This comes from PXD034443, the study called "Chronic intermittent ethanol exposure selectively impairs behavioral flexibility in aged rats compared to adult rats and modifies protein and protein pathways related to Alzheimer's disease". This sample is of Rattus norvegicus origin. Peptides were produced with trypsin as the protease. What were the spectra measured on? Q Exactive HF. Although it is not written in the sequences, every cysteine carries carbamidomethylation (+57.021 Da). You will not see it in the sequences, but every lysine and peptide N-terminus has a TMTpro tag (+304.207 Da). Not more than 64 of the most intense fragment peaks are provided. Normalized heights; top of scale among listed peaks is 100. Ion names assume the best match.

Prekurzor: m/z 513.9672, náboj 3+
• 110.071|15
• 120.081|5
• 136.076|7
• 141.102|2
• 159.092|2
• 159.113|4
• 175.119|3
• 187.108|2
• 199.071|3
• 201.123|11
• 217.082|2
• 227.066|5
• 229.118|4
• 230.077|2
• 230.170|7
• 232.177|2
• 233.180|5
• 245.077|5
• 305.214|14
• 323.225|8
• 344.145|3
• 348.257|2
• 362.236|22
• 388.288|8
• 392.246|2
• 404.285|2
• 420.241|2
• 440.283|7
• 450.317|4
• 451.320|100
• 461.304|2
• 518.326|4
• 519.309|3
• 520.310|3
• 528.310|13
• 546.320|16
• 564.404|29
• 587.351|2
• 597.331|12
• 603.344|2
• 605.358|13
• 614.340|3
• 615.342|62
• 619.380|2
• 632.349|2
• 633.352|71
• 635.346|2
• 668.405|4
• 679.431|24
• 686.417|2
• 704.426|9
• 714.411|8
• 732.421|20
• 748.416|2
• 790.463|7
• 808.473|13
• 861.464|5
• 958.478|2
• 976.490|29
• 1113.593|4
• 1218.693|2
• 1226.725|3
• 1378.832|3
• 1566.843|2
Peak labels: y1 +K (451.320), y2 +I (564.404), y3 +D (679.431), y4 +E (808.473), b1 +G (362.236), b3 +PS (546.320), b4 +S (633.352), b5 +V (732.421), b6 +E (861.464), b7 +D (976.490), y4-H2O (790.463), b3-H2O (528.310), b4-H2O (615.342), b5-H2O (714.411), b7-H2O (958.478), a3 (518.326), a4 (605.358), a5 (704.426), internal SV-CO (159.113), internal SV (187.108), internal VE-CO (201.123), internal ED-CO (217.082), internal ED-H2O (227.066), internal VE (229.118), internal ED (245.077), internal VED (344.145), intact tag (305.214)
Proposed peptide: GPSSVEDIK, 99%
PTMs: only the fixed ones | Elemental formula: C55[13C]14H116N12[15N]4O22 | Mass error: -0.2 ppm | Matched intensity: 78% | Backbone bonds with an ion: 7 of 8 | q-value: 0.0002